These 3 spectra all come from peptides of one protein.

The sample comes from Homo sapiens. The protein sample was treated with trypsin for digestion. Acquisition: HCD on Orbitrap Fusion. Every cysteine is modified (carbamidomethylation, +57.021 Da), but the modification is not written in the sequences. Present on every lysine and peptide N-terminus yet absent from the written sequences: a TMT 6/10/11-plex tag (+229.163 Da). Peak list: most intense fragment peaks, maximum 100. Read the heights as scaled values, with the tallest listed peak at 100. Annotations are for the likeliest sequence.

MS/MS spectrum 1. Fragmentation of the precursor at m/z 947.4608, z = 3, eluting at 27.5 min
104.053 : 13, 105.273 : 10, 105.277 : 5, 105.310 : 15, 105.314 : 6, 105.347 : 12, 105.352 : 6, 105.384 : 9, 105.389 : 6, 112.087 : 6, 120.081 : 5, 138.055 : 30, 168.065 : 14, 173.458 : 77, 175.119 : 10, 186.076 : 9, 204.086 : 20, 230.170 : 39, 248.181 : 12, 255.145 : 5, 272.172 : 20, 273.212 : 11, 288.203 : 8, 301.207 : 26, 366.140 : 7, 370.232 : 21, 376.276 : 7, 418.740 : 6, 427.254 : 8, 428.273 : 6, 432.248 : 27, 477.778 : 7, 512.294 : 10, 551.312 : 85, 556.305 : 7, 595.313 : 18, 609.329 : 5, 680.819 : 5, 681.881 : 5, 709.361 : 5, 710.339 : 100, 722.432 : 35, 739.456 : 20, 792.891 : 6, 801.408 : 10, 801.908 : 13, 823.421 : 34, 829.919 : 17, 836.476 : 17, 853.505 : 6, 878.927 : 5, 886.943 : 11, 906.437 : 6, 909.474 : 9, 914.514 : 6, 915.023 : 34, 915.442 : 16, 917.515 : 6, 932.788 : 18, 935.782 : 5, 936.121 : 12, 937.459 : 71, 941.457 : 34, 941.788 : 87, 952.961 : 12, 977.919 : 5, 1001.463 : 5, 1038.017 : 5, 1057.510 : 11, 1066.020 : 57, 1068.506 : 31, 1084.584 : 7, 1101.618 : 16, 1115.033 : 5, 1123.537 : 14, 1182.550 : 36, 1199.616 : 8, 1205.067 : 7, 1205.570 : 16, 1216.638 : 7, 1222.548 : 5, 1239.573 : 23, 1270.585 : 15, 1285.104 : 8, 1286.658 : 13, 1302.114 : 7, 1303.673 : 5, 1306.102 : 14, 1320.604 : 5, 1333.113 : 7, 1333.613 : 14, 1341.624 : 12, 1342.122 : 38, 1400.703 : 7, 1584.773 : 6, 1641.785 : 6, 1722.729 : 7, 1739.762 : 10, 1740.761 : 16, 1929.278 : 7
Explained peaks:
b4	710.339
prec-NH3 3+	941.788
y9 2+	551.312
b6	937.459
y19 2+	1066.020
cleaved tag	230.170
b8	1182.550
y6-NH3	722.432
b5	823.421
prec-H2O 3+	941.457
b7	1068.506
b2	432.248
b1	301.207
b9	1239.573
y6 2+	370.232
y6	739.456
y2	272.172
b3	595.313
y7-NH3	836.476
y15 2+	829.919
b14 isotope	1740.761
y9	1101.618
y21 2+ isotope	1205.570
y22 2+	1270.585
y20 2+	1123.537
y11-NH3	1286.658
y14 2+ isotope	801.908
immonium M	104.053
a1	273.212
y16 2+	886.943
y19-NH3 2+	1057.510
b14	1739.762
y14 2+	801.408
y1	175.119
y4-NH3	512.294
a6	909.474
b21 2+	1285.104
y7 2+	427.254
y10-NH3	1199.616
y9-NH3	1084.584
y12-NH3	1400.703
b14-NH3	1722.729
y8 2+	477.778
y10	1216.638
y21 2+	1205.067
y14-NH3	1584.773
y3	428.273
y7-NH3 2+	418.740
immonium R-NH3	112.087
y15-NH3	1641.785
y7	853.505
y14-NH3 2+	792.891
b9-NH3	1222.548
y12 2+	709.361
y11	1303.673
y2-NH3	255.145
immonium F	120.081
Candidate: AMYDLNMNGPSNSDFTNPLTRPR
Chance of being right: 99%
Close rivals: none in contention

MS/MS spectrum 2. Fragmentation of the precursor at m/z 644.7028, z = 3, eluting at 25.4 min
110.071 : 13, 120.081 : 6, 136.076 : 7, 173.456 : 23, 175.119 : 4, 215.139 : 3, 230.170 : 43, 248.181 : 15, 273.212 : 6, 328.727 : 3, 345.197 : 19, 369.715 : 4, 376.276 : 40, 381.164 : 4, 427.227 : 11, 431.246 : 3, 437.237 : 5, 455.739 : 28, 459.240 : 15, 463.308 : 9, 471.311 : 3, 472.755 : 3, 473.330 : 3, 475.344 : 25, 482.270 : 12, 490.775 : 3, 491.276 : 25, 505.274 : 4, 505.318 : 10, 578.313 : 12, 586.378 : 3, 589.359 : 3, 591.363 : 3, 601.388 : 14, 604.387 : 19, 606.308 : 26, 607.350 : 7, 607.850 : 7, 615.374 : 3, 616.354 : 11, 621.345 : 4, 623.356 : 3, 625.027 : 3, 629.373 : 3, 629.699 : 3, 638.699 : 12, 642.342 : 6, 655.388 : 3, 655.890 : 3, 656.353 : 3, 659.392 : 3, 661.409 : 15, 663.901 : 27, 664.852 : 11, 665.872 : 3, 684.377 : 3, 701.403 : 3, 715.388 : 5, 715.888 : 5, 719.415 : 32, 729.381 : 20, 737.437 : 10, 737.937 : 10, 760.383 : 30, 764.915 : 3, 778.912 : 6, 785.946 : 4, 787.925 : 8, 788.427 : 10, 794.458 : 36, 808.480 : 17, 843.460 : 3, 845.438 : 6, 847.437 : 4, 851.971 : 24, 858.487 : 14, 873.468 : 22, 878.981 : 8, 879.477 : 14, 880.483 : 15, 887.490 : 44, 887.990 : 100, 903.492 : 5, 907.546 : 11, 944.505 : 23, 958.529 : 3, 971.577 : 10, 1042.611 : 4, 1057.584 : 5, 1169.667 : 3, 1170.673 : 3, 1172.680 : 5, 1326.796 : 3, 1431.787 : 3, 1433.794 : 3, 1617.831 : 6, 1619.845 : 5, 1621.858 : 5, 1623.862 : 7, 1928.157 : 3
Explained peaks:
cleaved tag	230.170
y1	376.276
y12 2+	794.458
y4	719.415
b5	760.383
y10 2+	663.901
b3	606.308
y2	475.344
b7	944.505
b6	873.468
b11 2+	729.381
y3	604.387
b1	345.197
b2	459.240
y5-NH3	858.487
a3	578.313
prec-H2O 3+	638.699
y11 2+ isotope	737.937
y6-NH3	971.577
y11 2+	737.437
b9 2+ isotope	607.850
b9 2+	607.350
b12 2+	778.912
immonium F	120.081
b8	1057.584
y12-NH3 2+	785.946
y7-NH3	1042.611
y10	1326.796
b10-NH3 2+	656.353
y10-NH3 2+ isotope	655.890
y10-NH3 2+	655.388
y4-H2O	701.403
y9 2+	615.374
y3-H2O	586.378
a2	431.246
Candidate: DNFPGLALRDEVK
Chance of being right: 99%
Close rivals: none in contention

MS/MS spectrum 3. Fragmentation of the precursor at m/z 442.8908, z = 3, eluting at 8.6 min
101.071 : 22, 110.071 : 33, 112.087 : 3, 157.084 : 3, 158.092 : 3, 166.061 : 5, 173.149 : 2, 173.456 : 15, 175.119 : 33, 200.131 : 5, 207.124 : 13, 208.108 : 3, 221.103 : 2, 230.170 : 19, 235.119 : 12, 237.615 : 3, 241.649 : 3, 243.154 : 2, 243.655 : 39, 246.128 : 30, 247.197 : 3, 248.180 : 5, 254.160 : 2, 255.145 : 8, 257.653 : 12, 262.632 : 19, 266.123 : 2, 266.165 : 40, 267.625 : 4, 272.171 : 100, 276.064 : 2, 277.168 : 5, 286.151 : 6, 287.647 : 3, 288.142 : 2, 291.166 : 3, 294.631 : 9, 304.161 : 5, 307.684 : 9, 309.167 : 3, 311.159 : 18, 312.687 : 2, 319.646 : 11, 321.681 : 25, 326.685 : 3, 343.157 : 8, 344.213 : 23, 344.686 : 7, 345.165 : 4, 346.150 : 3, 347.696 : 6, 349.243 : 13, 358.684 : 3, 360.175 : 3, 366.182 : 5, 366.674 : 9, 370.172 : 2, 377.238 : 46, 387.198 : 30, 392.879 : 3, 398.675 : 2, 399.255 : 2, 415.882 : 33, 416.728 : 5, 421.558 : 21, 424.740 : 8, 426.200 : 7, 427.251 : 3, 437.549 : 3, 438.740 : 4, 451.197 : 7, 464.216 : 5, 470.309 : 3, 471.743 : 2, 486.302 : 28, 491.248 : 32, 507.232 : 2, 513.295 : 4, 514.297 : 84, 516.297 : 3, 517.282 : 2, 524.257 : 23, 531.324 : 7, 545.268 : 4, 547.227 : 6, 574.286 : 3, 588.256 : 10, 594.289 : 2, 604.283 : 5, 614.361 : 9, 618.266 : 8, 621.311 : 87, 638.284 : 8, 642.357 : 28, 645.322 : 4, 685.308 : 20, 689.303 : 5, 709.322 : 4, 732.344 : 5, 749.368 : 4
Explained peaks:
y5-CH4SO	621.311
b2	514.297
b1	377.238
immonium H	110.071
y1	175.119
b3	642.357
a2	486.302
b3 2+	321.681
y4-CH4SO	524.257
immonium Q	101.071
prec-CH4SO 3+	421.558
y5	685.308
cleaved tag	230.170
y4-CH4SO 2+	262.632
y5-CH4SO 2+	311.159
a1	349.243
b2 2+	257.653
y4	588.256
y4 2+	294.631
a3	614.361
y5 2+	343.157
y3	451.197
y2-H2O	286.151
y2	304.161
b5 2+	438.740
y6-CH4SO	749.368
immonium R-NH3	112.087
y1-NH3	158.092
y6-NH3 2+	398.675
Candidate: FHQPHM(+15.99)ER
Chance of being right: 99%
Close rivals: none in contention
Probable co-eluting peptide: NM(+15.99)M(+15.99)AACDPR (3+), giving y2 272.171, y3 387.198, b2 491.248, y4 547.227, y5 618.266, b3 638.284, y6 689.303, b4 709.322

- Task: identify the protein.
  Kelch-like protein 10 (KLHL10, Q6JEL2).

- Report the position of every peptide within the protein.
  FHQPHMER (12-19), AMYDLNMNGPSNSDFTNPLTRPR (265-287), DNFPGLALRDEVK (586-598).

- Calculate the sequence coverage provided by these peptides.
  Sequence coverage is 7% (44 of 608 residues).